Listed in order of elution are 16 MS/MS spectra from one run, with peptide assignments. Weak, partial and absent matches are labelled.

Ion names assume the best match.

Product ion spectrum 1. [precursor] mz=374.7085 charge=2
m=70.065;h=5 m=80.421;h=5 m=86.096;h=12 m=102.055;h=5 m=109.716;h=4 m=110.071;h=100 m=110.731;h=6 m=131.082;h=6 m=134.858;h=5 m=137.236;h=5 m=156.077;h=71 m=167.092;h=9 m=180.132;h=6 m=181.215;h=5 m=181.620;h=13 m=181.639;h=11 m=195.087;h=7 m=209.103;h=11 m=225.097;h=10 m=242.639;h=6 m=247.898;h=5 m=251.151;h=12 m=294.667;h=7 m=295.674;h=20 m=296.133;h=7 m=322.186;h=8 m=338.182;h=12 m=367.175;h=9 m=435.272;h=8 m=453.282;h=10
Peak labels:
- 110.071: H immonium
- 156.077: y1+
- 295.674: y5++
- 251.151: y2-H2O+
- 86.096: L/I immonium
- 209.103: HA internal
- 453.282: y4+
- 167.092: GH-CO internal
- 367.175: b4+
- 435.272: y4-H2O+
- 322.186: HAL internal
- 296.133: b3+
- 195.087: GH internal
- 131.082: a2+
Match: TGHALLH [0.95]
Bond coverage: 4 of 6 | Measured neutral mass: 747.402 Da

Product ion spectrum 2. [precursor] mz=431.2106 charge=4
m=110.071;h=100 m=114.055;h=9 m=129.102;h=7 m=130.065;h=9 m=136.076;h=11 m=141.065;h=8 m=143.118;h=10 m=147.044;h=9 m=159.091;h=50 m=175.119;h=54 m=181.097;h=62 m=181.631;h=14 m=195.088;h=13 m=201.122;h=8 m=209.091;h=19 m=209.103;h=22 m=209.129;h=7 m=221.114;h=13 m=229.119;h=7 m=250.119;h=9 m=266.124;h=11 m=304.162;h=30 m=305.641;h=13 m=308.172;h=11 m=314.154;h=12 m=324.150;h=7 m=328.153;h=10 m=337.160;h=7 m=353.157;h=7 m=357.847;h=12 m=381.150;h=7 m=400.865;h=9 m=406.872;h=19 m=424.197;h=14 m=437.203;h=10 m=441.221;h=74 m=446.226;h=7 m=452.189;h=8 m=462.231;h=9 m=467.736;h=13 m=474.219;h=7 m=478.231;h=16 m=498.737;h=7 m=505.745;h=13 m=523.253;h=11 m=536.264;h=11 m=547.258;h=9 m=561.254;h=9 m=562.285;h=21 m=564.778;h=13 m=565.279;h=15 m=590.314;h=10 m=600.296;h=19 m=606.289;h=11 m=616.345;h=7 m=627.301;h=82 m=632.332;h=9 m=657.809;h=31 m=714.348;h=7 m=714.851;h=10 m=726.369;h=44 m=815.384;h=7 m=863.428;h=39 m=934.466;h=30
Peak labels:
- 110.071: H immonium
- 627.301: y4+
- 441.221: y3+
- 181.097: T[Dehydrated]P internal
- 175.119: y1+
- 159.091: W immonium
- 726.369: y5+
- 863.428: y6+
- 657.809: y11++
- 304.162: y2+
- 934.466: y7+
- 209.103: HA internal
- 600.296: y10++
- 565.279: y9++ 13C
- 424.197: y3-NH3+
- 305.641: y4-NH3++
- 195.088: GH internal
- 221.114: y3++
- 564.778: y9++
- 467.736: y7++
- 314.154: y4++
- 357.847: y8+++
- 266.124: AGH internal
- 308.172: AHV internal
- 536.264: y8++
- 523.253: b5+
- 714.851: y12++ 13C
- 201.122: LD-CO internal
- 714.348: y12++
- 337.160: AGHA internal
- 381.150: DAGH internal
- 498.737: b10++
- 229.119: LD internal
Match: NT[Dehydrated]PLDAGHAHVWHER [0.85]
Bond coverage: 12 of 14 | Measured neutral mass: 1720.813 Da

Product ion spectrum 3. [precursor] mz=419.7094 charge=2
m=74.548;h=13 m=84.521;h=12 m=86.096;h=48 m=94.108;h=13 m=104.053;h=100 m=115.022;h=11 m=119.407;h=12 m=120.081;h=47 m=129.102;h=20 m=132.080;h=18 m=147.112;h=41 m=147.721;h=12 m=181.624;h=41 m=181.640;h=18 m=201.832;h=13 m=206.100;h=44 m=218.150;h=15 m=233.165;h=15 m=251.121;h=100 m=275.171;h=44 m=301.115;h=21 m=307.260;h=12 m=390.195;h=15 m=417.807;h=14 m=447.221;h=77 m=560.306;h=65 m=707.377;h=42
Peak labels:
- 251.121: a2+
- 104.053: M immonium
- 447.221: y5+
- 560.306: y6+
- 86.096: L/I immonium
- 120.081: F immonium
- 275.171: y3+
- 707.377: y7+
- 147.112: y1+
- 301.115: GDGA internal
- 129.102: y1-H2O+
- 390.195: y4+
- 218.150: y2+
Match: MFIGDGAK [0.99]
Bond coverage: 7 of 7 | Measured neutral mass: 837.404 Da

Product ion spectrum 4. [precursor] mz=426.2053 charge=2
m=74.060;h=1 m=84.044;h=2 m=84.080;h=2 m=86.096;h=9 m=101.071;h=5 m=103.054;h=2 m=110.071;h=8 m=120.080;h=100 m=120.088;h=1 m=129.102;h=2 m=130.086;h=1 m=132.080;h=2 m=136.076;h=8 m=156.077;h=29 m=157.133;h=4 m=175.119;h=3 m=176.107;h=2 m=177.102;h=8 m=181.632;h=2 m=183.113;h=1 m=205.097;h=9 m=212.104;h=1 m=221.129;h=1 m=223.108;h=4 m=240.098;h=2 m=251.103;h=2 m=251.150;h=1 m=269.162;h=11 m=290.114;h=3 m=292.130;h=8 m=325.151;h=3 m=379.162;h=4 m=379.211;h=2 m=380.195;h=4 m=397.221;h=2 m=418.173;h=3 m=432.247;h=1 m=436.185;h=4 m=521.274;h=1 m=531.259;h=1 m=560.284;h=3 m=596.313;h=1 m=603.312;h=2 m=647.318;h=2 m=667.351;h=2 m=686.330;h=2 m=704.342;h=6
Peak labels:
- 120.080: F immonium
- 156.077: y1+
- 269.162: y2+
- 205.097: b2+
- 86.096: L/I immonium
- 177.102: a2+
- 292.130: b3+
- 110.071: H immonium
- 136.076: Y immonium
- 704.342: y6+
- 101.071: Q immonium
- 436.185: GSYQ internal
- 223.108: SY-CO internal
- 380.195: y3-NH3+
- 379.162: SYQ internal
- 560.284: y4+
- 84.044: Q-NH3 immonium
- 647.318: y5+
- 397.221: y3+
- 686.330: y6-H2O+
- 251.103: SY internal
- 379.211: y3-H2O+
- 251.150: y2-H2O+
Match: FGSYQIH [0.99]
Bond coverage: 6 of 6 | Measured neutral mass: 850.396 Da

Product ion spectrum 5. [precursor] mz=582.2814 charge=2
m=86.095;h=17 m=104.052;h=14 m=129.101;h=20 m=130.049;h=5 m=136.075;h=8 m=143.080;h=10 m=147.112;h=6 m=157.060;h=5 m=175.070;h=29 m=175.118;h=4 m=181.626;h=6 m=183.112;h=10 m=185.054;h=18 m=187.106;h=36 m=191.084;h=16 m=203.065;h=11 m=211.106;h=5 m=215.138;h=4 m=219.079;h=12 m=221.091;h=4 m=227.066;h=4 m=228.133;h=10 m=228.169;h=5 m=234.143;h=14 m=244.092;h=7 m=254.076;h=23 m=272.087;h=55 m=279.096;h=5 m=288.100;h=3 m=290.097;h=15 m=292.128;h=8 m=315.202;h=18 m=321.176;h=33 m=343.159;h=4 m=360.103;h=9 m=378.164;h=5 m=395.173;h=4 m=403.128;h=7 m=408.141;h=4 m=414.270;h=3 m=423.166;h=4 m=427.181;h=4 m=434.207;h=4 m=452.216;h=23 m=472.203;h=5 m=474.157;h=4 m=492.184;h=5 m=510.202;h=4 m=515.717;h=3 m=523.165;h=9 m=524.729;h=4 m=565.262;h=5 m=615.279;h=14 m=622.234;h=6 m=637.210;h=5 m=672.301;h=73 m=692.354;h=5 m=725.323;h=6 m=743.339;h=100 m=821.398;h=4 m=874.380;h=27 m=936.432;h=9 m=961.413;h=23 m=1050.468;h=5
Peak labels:
- 187.106: y2+
- 315.202: y3+
- 86.095: L/I immonium
- 228.133: b2+
- 936.432: y8+
- 136.075: Y immonium
- 1050.468: y9+
- 472.203: b4+
- 211.106: b2-NH3+
- 692.354: y6+
- 343.159: b3+
- 821.398: y7+
- 414.270: y4+
Match: LNDEDYVKPA [0.99]
Bond coverage: 7 of 9 | Measured neutral mass: 1162.548 Da

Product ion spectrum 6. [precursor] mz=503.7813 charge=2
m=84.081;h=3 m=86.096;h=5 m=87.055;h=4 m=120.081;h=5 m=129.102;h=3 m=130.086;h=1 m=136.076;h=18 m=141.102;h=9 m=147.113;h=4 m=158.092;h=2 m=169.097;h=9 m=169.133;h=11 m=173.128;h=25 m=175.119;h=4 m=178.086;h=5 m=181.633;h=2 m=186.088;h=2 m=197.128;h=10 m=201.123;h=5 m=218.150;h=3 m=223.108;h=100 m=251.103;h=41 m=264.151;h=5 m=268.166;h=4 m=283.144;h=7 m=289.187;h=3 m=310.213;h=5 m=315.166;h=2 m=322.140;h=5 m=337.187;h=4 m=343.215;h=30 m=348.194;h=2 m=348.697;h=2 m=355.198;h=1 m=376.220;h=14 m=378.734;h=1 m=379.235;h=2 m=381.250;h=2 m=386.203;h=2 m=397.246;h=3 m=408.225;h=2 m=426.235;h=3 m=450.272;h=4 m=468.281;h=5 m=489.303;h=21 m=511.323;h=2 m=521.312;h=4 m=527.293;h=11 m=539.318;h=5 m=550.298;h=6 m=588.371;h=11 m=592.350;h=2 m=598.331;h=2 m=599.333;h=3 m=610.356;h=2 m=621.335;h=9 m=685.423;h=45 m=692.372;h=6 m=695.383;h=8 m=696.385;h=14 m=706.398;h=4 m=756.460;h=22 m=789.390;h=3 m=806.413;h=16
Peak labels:
- 223.108: a2+
- 685.423: y7+
- 251.103: b2+
- 343.215: y7++
- 756.460: y8+
- 489.303: y5+
- 136.076: Y immonium
- 376.220: y4+
- 588.371: y6+
- 169.133: PV-CO internal
- 197.128: PV internal
- 141.102: AP-CO internal
- 169.097: AP internal
- 86.096: L/I immonium
- 322.140: b3+
- 310.213: PVI internal
- 201.123: y2-NH3+
- 539.318: PVISAA internal
- 468.281: PVISA internal
- 268.166: APV internal
- 147.113: y1+
- 129.102: y1-H2O+
- 289.187: y3+
- 218.150: y2+
- 397.246: PVIS internal
- 84.081: K-NH3 immonium
- 381.250: APVI internal
- 130.086: y1-NH3+
- 378.734: y8++
Match: SYAPVISAAK [0.99]
Bond coverage: 8 of 9 | Measured neutral mass: 1005.548 Da

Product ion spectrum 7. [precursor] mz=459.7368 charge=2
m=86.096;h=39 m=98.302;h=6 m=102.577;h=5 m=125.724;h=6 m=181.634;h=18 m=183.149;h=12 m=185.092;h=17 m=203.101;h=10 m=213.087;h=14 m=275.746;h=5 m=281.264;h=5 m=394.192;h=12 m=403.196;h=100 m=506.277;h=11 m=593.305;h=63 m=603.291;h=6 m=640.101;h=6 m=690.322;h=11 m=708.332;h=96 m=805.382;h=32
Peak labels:
- 403.196: y7++
- 708.332: y6+
- 593.305: y5+
- 86.096: L/I immonium
- 805.382: y7+
- 185.092: y2-H2O+
- 213.087: PD internal
- 394.192: y7-H2O++
- 183.149: a2+
- 506.277: y4+
- 690.322: y6-H2O+
- 203.101: y2+
- 603.291: PDSFR internal
Match: LPDSFRPS [0.99]
Bond coverage: 5 of 7 | Measured neutral mass: 917.459 Da

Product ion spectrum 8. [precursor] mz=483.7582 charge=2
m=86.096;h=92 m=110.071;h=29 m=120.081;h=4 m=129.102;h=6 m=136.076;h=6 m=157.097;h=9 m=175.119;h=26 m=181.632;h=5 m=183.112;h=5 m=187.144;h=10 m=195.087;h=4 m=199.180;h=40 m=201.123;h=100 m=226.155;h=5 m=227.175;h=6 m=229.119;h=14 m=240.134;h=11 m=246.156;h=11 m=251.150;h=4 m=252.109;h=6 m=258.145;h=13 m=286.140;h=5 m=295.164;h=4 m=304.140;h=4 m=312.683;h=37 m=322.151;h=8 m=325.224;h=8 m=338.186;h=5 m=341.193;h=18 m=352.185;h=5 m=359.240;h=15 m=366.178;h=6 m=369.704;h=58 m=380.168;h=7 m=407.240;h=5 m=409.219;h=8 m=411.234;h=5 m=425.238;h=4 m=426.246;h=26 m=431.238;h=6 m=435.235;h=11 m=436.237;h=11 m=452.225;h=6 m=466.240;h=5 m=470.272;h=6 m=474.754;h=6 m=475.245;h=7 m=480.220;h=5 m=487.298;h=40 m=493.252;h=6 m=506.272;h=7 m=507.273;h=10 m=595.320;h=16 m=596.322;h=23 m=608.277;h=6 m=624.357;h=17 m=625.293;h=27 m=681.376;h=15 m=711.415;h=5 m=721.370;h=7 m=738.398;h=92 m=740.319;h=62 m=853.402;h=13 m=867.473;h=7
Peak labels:
- 201.123: a2+
- 738.398: y7+
- 86.096: L/I immonium
- 369.704: y7++
- 487.298: y4+
- 312.683: y5++
- 110.071: H immonium
- 175.119: y1+
- 426.246: y8++
- 341.193: y6++
- 624.357: y5+
- 681.376: y6+
- 359.240: y3+
- 229.119: b2+
- 258.145: a3+
- 246.156: y2+
- 475.245: prec-NH3++
- 380.168: GGHQ internal
- 252.109: GGH internal
- 470.272: y4-NH3+
- 474.754: prec-H2O++
- 452.225: a5+
- 608.277: b6+
- 480.220: b5+
- 286.140: b3+
- 195.087: GH internal
Match: DLGGHQIAR [0.99]
Bond coverage: 8 of 8 | Measured neutral mass: 965.502 Da

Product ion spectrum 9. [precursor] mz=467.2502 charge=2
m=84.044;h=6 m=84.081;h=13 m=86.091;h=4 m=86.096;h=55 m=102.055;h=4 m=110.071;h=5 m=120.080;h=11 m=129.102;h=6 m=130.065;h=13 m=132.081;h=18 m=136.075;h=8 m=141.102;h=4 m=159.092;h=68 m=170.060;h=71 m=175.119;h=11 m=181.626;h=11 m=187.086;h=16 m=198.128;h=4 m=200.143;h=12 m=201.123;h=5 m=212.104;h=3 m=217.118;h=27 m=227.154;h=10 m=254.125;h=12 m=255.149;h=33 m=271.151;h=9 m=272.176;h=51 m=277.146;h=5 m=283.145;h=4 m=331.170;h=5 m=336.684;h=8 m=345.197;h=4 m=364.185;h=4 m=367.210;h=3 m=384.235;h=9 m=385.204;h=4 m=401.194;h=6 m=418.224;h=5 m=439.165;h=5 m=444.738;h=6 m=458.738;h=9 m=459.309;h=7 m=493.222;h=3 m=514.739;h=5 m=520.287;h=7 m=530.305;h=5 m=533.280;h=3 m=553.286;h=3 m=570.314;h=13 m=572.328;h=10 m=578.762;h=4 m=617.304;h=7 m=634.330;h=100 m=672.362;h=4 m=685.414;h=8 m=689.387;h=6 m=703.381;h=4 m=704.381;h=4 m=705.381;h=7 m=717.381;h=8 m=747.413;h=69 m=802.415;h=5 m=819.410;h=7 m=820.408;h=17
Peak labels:
- 634.330: y5+
- 747.413: y6+
- 159.092: W immonium
- 86.096: L/I immonium
- 272.176: a2+
- 217.118: y2+
- 570.314: b4+
- 120.080: F immonium
- 271.151: NR internal
- 458.738: prec-NH3++
- 384.235: INR internal
- 717.381: b5+
- 617.304: y5-NH3+
- 520.287: y4+
- 689.387: a5+
- 277.146: b4-NH3++
- 364.185: y3+
- 102.055: y1-H2O+
- 553.286: b4-NH3+
Match: WINRFPT [0.99]
Bond coverage: 5 of 6 | Measured neutral mass: 932.486 Da

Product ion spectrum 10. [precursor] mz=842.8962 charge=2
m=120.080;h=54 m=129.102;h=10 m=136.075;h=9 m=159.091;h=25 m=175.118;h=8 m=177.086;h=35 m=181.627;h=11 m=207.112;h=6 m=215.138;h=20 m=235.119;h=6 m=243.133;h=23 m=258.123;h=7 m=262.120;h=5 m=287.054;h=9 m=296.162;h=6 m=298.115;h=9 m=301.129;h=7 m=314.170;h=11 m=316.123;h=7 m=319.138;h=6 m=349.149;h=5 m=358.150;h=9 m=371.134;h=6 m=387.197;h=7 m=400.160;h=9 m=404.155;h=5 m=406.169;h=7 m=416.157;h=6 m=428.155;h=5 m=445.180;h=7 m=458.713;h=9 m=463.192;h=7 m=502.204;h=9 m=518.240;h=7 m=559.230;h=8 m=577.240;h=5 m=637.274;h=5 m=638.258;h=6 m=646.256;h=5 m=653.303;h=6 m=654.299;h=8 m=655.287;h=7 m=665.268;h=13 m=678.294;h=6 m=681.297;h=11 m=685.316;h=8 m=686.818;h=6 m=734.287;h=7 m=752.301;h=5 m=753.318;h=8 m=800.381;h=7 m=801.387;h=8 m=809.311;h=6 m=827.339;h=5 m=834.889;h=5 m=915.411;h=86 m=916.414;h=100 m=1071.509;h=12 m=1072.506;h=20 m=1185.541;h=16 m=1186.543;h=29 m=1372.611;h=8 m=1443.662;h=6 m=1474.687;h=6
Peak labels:
- 916.414: y7+ 13C
- 915.411: y7+
- 159.091: W immonium
- 243.133: b2+
- 215.138: a2+
- 1185.541: y10+
- 1071.509: y9+
- 314.170: b3+
- 681.297: y5+
- 136.075: Y immonium
- 358.150: WNG internal
- 387.197: y3+
- 518.240: y4+
- 653.303: b6-H2O+
- 296.162: b3-H2O+
Match: ELAWNGVPHYMRPD [0.99]
Bond coverage: 8 of 13 | Measured neutral mass: 1683.778 Da

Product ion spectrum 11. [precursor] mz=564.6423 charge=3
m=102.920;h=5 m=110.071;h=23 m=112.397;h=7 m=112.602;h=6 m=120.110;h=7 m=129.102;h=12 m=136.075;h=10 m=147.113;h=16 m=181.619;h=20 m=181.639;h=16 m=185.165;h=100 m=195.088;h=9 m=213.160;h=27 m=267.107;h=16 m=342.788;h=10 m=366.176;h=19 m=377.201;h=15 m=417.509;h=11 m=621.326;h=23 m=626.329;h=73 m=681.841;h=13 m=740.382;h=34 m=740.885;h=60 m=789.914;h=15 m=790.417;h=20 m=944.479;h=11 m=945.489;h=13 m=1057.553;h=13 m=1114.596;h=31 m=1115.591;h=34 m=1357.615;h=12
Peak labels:
- 185.165: a2+
- 626.329: y11++
- 740.885: y13++ 13C
- 740.382: y13++
- 1115.591: y10+ 13C
- 1114.596: y10+
- 213.160: b2+
- 621.326: y5+
- 110.071: H immonium
- 790.417: y14++ 13C
- 366.176: VEH internal
- 147.113: y1+
- 267.107: EH internal
- 377.201: y3+
- 789.914: y14++
- 1057.553: y9+
- 681.841: y12-H2O++
- 129.102: y1-H2O+
- 944.479: y8+
- 195.088: HG internal
Match: LVVEHGLGH[Oxidation]LPFTEK [0.70]
Measured neutral mass: 1690.905 Da

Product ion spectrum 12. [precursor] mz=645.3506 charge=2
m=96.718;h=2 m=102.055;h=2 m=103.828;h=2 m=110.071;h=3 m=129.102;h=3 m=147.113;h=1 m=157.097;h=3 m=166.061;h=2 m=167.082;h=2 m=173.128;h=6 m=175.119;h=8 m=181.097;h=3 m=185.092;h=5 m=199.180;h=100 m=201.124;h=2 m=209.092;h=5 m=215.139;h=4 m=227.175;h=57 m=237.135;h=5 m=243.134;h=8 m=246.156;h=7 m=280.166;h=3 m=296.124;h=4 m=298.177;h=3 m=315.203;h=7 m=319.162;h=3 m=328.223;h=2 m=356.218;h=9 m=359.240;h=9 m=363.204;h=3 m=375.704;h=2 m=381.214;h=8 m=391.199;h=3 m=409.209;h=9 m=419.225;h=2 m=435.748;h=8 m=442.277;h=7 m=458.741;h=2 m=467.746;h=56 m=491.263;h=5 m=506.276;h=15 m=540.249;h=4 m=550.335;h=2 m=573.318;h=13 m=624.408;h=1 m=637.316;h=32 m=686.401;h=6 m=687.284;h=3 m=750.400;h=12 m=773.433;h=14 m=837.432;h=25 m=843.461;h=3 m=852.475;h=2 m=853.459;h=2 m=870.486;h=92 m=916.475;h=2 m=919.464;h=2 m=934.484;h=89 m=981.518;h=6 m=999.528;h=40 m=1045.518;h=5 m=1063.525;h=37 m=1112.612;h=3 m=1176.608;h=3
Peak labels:
- 199.180: a2+
- 870.486: y8-CH4SO+
- 934.484: y8+
- 227.175: b2+
- 467.746: y8++
- 999.528: y9-CH4SO+
- 1063.525: y9+
- 637.316: y5+
- 837.432: y7+
- 506.276: y4+
- 773.433: y7-CH4SO+
- 573.318: y5-CH4SO+
- 750.400: y6+
- 356.218: b3+
- 359.240: y3+
- 175.119: y1+
- 243.134: IE internal
- 435.748: y8-CH4SO++
- 246.156: y2+
- 442.277: y4-CH4SO+
- 173.128: SL-CO internal
- 686.401: y6-CH4SO+
- 1045.518: y9-H2O+
- 185.092: PS internal
- 215.139: IE-CO internal
- 157.097: PS-CO internal
- 1176.608: y10+
- 298.177: PSL internal
- 280.166: PSL-H2O internal
- 1112.612: y10-CH4SO+
- 319.162: y5++
- 375.704: y6++
- 201.124: SL internal
- 458.741: y8-H2O++
- 916.475: y8-H2O+
- 167.082: PS-H2O internal
- 102.055: E immonium
- 328.223: a3+
Match: IIEPSLMM[Oxidation]LAR [0.98]
Bond coverage: 10 of 10 | Measured neutral mass: 1288.687 Da

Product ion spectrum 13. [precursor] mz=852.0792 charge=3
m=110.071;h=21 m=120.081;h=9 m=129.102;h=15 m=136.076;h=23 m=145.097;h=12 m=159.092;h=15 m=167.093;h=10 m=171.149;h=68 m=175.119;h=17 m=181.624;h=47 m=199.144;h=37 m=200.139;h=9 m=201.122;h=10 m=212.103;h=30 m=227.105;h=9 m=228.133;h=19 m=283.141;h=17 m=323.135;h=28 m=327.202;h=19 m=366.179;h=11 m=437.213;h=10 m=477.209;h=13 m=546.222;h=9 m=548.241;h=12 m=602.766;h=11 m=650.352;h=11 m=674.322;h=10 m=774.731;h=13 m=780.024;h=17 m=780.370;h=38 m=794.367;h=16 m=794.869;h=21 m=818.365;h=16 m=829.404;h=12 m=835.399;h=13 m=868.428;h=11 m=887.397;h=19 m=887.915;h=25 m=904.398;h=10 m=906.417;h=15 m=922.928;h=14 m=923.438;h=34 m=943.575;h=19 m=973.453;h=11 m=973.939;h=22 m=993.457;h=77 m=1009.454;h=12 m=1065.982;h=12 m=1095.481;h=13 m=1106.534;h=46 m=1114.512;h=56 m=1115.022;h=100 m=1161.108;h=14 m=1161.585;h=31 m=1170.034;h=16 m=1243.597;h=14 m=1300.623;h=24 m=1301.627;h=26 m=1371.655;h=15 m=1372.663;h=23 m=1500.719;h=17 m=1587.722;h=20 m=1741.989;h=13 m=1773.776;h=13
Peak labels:
- 1115.022: y19++ 13C
- 993.457: y7+
- 171.149: a2+
- 1114.512: y19++
- 1106.534: y8+
- 199.144: b2+
- 212.103: PN internal
- 1301.627: y10+ 13C
- 1300.623: y10+
- 1372.663: y11+ 13C
- 794.869: y13++ 13C
- 110.071: H immonium
- 1587.722: y13+
- 887.397: y14++
- 228.133: VQ internal
- 327.202: b3+
- 175.119: y1+
- 283.141: PNA internal
- 1500.719: y12+
- 818.365: y5-NH3+
- 1170.034: y20-NH3++
- 794.367: y13++
- 159.092: W immonium
- 906.417: y6+
- 1371.655: y11+
- 1243.597: y9+
- 922.928: y15++
- 1773.776: y14+
- 835.399: y5+
- 1065.982: y18++
- 973.453: y16++
- 201.122: IS internal
- 200.139: VQ-CO internal
Match: VVQPNATAWSEAGHISAW[Dioxidation]QQWR [0.45] / VVQPNATAWSEAGHISAWQQW[Dioxidation]R [0.40]
Measured neutral mass: 2553.216 Da

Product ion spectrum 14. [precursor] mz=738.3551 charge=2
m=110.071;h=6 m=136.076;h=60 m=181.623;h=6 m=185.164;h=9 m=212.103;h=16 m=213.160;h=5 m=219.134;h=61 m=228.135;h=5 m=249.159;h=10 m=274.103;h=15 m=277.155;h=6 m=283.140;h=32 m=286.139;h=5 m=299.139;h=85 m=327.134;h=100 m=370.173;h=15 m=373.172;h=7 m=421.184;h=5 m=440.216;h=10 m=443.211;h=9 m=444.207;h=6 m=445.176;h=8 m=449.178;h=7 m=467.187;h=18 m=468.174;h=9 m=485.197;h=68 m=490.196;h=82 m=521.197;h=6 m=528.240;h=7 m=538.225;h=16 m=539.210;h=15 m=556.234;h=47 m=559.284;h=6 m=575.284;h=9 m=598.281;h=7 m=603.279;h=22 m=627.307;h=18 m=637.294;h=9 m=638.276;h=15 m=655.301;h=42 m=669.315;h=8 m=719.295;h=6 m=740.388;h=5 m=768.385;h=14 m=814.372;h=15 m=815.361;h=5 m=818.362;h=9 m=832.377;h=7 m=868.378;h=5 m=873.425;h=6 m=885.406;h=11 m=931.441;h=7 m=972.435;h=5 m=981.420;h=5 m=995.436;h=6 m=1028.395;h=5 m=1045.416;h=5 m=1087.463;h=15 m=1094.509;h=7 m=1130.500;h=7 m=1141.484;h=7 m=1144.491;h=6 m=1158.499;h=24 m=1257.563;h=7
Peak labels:
- 327.134: b2+
- 299.139: a2+
- 490.196: b3+
- 485.197: PNASD internal
- 219.134: y2+
- 136.076: Y immonium
- 556.234: PNASDA internal
- 283.140: PNA internal
- 1158.499: b10+
- 603.279: b4+
- 212.103: PN internal
- 1087.463: b9+
- 274.103: ASD internal
- 814.372: b6+
- 885.406: b7+
- 440.216: YYL internal
- 249.159: YL-CO internal
- 575.284: a4+
- 185.164: VI-CO internal
- 1257.563: b11+
- 1130.500: a10+
- 373.172: SDAV internal
- 1141.484: b10-NH3+
- 873.425: y9+
- 277.155: YL internal
- 286.139: DAV internal
- 213.160: VI internal
- 868.378: b7-NH3+
- 972.435: b8+
Match: YYYLPNASDAVIS [0.99]
Bond coverage: 9 of 12 | Measured neutral mass: 1474.696 Da

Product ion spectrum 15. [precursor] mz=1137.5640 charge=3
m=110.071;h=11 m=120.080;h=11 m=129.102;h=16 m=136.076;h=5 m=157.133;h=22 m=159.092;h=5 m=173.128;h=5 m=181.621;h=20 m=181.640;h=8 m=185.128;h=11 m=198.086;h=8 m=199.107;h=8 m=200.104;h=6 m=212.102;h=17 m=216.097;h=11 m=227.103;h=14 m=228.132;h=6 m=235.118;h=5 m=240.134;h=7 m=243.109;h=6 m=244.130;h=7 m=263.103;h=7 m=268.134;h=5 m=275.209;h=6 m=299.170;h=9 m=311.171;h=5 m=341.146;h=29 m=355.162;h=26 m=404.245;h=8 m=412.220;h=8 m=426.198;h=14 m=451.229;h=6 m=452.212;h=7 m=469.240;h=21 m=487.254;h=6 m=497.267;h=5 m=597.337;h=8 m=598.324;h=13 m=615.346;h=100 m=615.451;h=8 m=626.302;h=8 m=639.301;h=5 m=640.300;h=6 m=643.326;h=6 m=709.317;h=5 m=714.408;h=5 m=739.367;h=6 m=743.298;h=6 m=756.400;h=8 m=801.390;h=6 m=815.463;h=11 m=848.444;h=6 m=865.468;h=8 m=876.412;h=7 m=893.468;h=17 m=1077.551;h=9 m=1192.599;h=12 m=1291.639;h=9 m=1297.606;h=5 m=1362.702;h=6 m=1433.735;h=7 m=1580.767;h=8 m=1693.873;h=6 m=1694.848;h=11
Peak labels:
- 615.346: y5+
- 341.146: NPE internal
- 355.162: PEQ internal
- 157.133: a2+
- 469.240: PNEK internal
- 212.102: NP internal
- 893.468: b8+
- 129.102: y1-H2O+
- 426.198: PEQA internal
- 227.103: PE internal
- 598.324: y5-NH3+
- 1192.599: y10+
- 216.097: NT internal
- 185.128: b2+
- 120.080: F immonium
- 815.463: y7+
- 110.071: H immonium
- 1077.551: b10+
- 1291.639: y11+
- 299.170: b3+
- 198.086: NT-H2O internal
- 404.245: y3+
- 756.400: b7+
- 412.220: PSIN internal
- 865.468: a8+
- 597.337: y5-H2O+
- 199.107: PE-CO internal
- 626.302: b6-NH3+
- 263.103: DF internal
- 1362.702: y12+
- 801.390: y14-H2O++
- 1693.873: b15+
- 643.326: b6+
- 243.109: NQ internal
- 739.367: b7-NH3+
- 200.104: QA internal
- 487.254: b9-NH3++
- 275.209: y2+
- 714.408: y6+
- 311.171: VPN internal
- 159.092: W immonium
- 235.118: HP internal
Match: AINTGWLHPSINQFNPEQAVDFDTVPNEKK as its M+1 isotope [0.90] / AINTGWLHPSIN[Deamidated]QFNPEQAVDFDTVPNEKK [0.05]
Bond coverage: 15 of 29 | Measured neutral mass: 3409.670 Da (M+1 peak)

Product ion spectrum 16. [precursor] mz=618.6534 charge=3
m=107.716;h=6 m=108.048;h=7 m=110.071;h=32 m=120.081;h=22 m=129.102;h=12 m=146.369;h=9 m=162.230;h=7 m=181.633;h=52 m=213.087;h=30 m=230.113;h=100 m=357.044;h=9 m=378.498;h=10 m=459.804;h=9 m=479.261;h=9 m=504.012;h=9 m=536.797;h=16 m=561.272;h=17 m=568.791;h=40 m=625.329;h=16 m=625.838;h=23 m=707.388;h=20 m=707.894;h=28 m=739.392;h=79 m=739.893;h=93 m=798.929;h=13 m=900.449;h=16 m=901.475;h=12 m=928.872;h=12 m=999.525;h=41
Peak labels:
- 230.113: y2+
- 739.893: b13++ 13C
- 739.392: b13++
- 999.525: b9+
- 568.791: b10++
- 110.071: H immonium
- 213.087: y2-NH3+
- 120.081: F immonium
- 561.272: b5+
- 625.329: b11++
- 900.449: b8+
- 479.261: LEVH internal
Match: KGM[Oxidation]LDPLEVHLLDFPN [0.90]
Bond coverage: 7 of 15 | Measured neutral mass: 1852.938 Da

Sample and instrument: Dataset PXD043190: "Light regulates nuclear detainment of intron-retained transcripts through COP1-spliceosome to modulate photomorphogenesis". The specimen is from Arabidopsis thaliana. Sample conditions: genotype: DCS3 overexpression (HA tag); treatment: immunoprecipitation bait DCS3 (HA tag). enzyme=trypsin. Acquisition: HCD on Orbitrap Fusion.